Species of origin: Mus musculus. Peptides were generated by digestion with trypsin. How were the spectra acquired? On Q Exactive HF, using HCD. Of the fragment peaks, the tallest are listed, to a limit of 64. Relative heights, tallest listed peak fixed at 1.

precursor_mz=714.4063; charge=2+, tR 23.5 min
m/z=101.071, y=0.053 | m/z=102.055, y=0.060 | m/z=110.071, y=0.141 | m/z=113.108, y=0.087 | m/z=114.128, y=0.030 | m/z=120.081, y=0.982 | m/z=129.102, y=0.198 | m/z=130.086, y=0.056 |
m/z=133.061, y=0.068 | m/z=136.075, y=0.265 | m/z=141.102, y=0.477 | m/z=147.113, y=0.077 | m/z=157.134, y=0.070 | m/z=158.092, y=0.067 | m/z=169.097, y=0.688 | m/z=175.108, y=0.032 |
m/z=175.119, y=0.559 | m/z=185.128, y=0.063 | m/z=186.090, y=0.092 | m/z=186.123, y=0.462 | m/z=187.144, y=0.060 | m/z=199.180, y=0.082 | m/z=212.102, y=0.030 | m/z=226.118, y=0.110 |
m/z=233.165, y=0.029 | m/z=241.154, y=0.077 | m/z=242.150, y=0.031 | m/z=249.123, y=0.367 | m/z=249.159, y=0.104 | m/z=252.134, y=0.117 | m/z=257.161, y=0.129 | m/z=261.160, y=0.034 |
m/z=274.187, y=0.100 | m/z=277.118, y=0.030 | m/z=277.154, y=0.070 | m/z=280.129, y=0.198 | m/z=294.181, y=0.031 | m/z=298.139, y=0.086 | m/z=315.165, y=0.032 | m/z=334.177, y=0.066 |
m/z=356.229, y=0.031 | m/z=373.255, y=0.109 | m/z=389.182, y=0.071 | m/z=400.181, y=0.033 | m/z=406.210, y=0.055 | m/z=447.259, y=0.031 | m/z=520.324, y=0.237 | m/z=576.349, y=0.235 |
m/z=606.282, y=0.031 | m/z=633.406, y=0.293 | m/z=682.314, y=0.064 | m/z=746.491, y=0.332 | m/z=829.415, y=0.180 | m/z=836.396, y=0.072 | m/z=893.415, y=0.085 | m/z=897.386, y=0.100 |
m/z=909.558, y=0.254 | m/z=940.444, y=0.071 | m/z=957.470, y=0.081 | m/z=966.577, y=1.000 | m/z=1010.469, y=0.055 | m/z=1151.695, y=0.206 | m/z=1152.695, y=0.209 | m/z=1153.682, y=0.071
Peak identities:
175.12: y1
274.19: y2
373.26: y3
520.32: y4
633.41: y5
746.49: y6
909.56: y7
966.58: y8
1151.70: y9
576.35: y9(2+)
277.12: b2
682.31: b5
158.09: y1-NH3
257.16: y2-NH3
356.23: y3-NH3
249.12: a2
233.17: int IF-CO
249.16: int YL-CO
261.16: int IF
277.15: int YL
315.17: int EK[Carbamidomethyl]
334.18: int GYL
406.21: int K[Carbamidomethyl]GY
447.26: int GYLI
102.06: imm. E
120.08: imm. F
136.08: imm. Y
1152.70: y9+i
Proposed peptides: {"FEK[Carbamidomethyl]GYLIFVVR": "90%"}
Elemental formula: C70H106N16O16; Theoretical neutral mass: 1426.7973 Da; Precursor error: +0.5 ppm; Share of listed intensity explained: 58%; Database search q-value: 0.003; Neutral mass: 1426.798 Da